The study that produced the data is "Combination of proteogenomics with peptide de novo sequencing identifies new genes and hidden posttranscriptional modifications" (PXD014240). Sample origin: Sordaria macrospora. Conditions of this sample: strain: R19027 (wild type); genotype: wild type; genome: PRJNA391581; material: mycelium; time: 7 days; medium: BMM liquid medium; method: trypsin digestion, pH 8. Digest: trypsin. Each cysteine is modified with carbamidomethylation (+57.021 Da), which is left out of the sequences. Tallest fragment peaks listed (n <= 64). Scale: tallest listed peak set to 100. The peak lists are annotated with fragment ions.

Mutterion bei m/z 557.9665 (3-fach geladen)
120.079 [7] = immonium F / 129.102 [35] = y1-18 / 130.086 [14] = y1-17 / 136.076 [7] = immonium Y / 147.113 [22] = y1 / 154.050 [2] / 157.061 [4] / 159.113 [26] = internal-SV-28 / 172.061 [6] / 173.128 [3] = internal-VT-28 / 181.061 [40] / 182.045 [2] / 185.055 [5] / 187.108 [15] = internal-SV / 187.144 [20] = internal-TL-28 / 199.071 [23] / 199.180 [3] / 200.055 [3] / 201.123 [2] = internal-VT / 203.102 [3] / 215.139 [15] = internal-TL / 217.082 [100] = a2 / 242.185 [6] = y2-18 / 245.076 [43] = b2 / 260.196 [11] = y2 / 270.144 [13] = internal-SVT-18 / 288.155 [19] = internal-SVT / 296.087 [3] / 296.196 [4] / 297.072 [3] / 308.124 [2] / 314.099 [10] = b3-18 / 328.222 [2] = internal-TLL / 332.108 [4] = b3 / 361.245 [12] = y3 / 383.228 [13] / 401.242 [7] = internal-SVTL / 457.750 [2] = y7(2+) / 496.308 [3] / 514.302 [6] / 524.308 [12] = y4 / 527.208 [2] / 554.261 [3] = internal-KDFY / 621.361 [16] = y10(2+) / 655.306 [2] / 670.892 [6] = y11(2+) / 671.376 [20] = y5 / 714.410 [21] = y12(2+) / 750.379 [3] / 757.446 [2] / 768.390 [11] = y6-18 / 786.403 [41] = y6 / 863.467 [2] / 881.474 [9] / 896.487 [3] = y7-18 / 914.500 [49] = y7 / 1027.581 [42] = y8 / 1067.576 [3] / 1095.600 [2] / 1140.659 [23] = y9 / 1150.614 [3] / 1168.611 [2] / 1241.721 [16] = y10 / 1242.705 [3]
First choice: DESVTLLKDFYTLK - very high, 99%
Modifications: none; Calculated mass: 1670.8767 Da; Precursor mass error: +0.6 ppm; Bonds covered: 12 of 13; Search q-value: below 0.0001; From protein: 1,3-beta-glucanosyltransferase (SMACR_06772, A0A8S8ZPZ2); Species: Sordaria macrospora; Observed mass: 1670.878 Da; Order not fixed by the main ion series: D1-E2